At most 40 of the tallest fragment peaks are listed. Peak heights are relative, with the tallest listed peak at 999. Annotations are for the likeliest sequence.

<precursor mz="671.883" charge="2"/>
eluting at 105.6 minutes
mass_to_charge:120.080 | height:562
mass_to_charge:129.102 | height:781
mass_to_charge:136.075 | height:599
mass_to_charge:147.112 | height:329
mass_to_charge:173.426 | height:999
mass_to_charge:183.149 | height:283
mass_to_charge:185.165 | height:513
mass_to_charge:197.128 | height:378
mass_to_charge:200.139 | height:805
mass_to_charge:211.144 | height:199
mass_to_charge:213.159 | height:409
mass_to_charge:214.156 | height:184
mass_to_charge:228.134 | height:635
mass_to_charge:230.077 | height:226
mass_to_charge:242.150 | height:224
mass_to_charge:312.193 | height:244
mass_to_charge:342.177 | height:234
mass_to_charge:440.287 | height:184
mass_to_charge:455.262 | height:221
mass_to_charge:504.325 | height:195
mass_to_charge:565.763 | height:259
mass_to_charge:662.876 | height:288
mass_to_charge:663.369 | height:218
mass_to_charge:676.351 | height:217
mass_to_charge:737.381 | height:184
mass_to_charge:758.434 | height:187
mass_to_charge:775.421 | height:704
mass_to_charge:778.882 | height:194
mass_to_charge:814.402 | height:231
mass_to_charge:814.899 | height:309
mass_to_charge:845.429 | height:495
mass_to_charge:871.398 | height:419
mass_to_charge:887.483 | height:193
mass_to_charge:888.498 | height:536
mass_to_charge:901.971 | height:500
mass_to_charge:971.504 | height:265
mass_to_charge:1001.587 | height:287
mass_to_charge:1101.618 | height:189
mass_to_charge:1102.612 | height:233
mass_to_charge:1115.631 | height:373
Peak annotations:
147.112 → y1 +K
676.351 → y6
775.421 → y7 +V
888.498 → y8 +L
1001.587 → y9 +L
1115.631 → y10 +N
228.134 → b2 +NL
342.177 → b3 +N
455.262 → b4 +L
129.102 → y1-H2O
200.139 → a2
662.876 → prec-H2O^2
663.369 → prec-NH3^2
440.287 → internal NLLV
Proposed peptides:
#1 NLNLLVETGEIK (confidence 99%)
Calculated monoisotopic mass: 1341.7504 Da
Bond coverage: 6 of 11
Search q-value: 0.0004
Protein's organism: Enterocloster citroniae
Residues the ladder does not order: N1-L2, E7-I11

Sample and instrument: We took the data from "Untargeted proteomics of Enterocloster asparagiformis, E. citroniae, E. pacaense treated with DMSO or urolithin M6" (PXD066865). Anaerobic cultures treated 4 h with 50 µM urolithin M6 or DMSO; cells pelleted, PBS-washed, sonicated in Tris/NaCl lysis buffer with protease inhibitors; soluble proteins analysed by untargeted LC-MS/MS on an Orbitrap Fusion. The sample: material: cell lysate; treatment: vehicle (DMSO); time: 4 h. Enzyme: trypsin. The data come from Orbitrap Fusion.